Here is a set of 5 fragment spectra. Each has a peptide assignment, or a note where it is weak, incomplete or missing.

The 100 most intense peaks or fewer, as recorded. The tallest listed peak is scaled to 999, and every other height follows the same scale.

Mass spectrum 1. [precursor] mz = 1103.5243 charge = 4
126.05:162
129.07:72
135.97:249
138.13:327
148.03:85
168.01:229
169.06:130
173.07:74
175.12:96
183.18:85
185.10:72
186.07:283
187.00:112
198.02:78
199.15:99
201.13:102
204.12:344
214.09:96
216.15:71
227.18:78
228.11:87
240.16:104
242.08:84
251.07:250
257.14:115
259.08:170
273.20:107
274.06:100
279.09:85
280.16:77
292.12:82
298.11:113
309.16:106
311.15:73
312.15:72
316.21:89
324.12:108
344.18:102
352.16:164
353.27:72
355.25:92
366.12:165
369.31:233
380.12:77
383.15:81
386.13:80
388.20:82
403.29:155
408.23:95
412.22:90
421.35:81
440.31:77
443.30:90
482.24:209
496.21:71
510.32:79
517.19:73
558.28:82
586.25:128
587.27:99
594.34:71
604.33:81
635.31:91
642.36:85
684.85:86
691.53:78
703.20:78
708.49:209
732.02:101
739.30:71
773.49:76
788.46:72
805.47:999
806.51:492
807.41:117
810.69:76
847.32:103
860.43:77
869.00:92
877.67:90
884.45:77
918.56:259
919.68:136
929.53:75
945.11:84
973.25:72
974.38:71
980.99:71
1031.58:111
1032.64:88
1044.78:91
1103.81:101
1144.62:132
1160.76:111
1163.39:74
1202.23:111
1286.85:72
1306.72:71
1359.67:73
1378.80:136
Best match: unassigned

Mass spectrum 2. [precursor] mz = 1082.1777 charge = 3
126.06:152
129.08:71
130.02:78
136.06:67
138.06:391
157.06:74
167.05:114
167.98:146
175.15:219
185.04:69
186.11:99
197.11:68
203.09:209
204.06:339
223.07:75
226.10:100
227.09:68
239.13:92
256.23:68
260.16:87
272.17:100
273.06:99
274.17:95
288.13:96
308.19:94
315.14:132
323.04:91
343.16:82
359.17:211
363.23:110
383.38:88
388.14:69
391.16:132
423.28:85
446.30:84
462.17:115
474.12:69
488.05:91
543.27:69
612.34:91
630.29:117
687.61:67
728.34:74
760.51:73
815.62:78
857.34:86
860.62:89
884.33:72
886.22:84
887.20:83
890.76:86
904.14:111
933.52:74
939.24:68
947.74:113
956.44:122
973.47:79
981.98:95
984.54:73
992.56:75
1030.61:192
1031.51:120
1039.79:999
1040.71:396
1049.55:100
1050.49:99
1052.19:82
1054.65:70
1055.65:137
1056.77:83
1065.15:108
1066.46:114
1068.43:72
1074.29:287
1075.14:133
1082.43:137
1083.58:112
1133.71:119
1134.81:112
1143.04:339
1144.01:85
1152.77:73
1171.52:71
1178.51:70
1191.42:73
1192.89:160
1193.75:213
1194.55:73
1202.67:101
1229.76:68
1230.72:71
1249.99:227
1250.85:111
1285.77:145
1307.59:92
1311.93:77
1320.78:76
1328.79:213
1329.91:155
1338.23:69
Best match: unidentified

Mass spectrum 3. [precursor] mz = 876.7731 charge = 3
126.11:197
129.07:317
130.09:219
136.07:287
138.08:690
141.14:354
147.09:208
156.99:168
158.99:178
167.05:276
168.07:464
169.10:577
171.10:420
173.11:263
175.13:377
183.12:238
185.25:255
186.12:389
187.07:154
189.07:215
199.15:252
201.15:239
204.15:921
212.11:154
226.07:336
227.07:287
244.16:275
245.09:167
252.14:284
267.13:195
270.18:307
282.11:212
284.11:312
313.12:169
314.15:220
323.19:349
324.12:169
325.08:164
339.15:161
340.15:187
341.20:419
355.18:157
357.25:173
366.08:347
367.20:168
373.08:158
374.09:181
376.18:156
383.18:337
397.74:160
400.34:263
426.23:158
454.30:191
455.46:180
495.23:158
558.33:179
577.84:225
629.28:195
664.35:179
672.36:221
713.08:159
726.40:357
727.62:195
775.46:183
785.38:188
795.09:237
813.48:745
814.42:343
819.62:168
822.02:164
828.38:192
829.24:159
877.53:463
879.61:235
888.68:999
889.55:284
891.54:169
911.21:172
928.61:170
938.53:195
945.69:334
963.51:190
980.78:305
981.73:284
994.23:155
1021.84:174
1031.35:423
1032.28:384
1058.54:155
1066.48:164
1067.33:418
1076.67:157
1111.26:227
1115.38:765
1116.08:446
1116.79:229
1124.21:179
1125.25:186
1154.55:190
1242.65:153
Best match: STLPATALPLRVSS(+79.97)PEDSPAGTPQR
Probability: 0.75
Runners-up: STLPATALPLRVS(+79.97)SPEDSPAGTPQR (confidence 0.20)
Source protein: Adenomatous polyposis coli protein 2 (Apc2, Q9Z1K7)
Labelled peaks (best match):
171.10: b2-H2O
175.13: y1
189.07: b2
400.34: y3
558.33: y5
629.28: y6
726.40: y7
813.48: y8
814.42: y8 M+1
888.68: y17-H3PO4 2+ or y16 2+
928.61: y9 or y17-H2O 2+
980.78: y19-H3PO4 2+
994.23: y18 2+
1154.55: y11

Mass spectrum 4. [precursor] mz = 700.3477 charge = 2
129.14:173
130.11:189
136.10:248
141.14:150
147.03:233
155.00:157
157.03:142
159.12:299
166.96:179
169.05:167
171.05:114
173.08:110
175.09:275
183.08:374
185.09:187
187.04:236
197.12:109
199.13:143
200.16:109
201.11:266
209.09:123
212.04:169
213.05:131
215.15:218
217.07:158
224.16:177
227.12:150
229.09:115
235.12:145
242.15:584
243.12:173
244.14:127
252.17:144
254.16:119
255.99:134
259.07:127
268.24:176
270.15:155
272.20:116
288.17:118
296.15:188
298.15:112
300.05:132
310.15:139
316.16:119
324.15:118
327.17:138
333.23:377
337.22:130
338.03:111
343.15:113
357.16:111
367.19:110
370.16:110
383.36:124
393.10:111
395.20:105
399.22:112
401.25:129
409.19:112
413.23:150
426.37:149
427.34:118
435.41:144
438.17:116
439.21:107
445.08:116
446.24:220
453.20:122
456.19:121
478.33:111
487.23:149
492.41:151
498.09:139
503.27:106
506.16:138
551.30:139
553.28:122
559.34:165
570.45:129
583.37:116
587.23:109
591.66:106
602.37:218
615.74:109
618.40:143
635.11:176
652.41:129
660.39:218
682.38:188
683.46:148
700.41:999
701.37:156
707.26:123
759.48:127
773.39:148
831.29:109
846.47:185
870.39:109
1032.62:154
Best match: unidentified

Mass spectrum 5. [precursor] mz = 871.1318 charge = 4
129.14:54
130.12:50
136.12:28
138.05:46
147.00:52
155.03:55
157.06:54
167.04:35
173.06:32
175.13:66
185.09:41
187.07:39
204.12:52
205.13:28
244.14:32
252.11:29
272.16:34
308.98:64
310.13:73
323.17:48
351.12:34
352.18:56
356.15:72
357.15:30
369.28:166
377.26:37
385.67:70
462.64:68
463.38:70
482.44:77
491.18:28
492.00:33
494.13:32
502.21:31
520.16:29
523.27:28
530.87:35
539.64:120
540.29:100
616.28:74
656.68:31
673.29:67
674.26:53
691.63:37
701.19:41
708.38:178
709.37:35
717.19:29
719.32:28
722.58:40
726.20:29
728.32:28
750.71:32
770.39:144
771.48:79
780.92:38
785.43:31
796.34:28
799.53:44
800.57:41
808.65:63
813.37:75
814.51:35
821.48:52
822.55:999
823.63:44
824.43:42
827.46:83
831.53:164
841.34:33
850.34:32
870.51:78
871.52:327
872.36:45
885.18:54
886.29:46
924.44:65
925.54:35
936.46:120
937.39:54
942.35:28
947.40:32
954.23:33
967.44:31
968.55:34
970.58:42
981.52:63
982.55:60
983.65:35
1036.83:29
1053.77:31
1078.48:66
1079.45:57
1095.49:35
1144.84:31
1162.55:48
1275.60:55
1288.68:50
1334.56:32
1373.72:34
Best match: unidentified

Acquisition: This one is from Mus musculus. Acquired on Orbitrap Fusion Lumos. Fragments were measured at unit resolution, so match them within 0.5 m/z.